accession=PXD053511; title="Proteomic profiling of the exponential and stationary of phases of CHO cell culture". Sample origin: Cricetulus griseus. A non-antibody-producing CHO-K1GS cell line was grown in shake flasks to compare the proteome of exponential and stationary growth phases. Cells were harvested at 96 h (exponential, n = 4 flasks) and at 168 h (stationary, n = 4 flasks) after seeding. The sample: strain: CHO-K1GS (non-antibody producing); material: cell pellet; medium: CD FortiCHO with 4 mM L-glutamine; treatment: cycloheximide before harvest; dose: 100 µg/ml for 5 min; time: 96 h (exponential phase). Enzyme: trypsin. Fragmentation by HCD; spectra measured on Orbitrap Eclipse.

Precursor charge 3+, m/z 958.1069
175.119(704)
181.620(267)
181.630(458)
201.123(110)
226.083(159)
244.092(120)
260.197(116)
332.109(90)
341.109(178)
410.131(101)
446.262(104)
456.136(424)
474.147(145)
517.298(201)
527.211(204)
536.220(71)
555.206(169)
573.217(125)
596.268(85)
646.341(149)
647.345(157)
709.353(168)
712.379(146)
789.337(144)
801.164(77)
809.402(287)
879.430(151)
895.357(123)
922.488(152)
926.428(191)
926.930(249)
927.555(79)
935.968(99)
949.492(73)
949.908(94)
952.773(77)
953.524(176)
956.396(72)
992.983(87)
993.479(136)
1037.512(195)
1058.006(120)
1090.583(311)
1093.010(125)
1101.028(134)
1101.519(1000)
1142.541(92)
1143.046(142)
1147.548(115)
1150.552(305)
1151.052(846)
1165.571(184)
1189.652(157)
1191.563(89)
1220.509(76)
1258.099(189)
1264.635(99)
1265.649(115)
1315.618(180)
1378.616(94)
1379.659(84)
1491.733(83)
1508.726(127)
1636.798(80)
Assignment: ENDDVVSEDLVQQDVQDLYEAGELK plus a sodium ion in place of a proton (+21.982 Da), site not determined [very likely, 90%]
Ions assigned: 226.083 b2-H2O, 244.092 b2, 260.197 y2, 341.109 b3-H2O, 446.262 y4, 456.136 b4-H2O, 474.147 b4, 517.298 y5, 555.206 b5-H2O, 573.217 b5, 646.341 y6, 809.402 y7, 922.488 y8, 992.983 y17 2+, 993.479 y17 2+ M+1, 1037.512 y9, 1101.028 y19 2+, 1147.548 y10-H2O, 1150.552 y20 2+, 1165.571 y10, 1191.563 y21-NH3 2+, 1220.509 b11-NH3, 1264.635 y11, 1265.649 y11 M+1, 1379.659 y12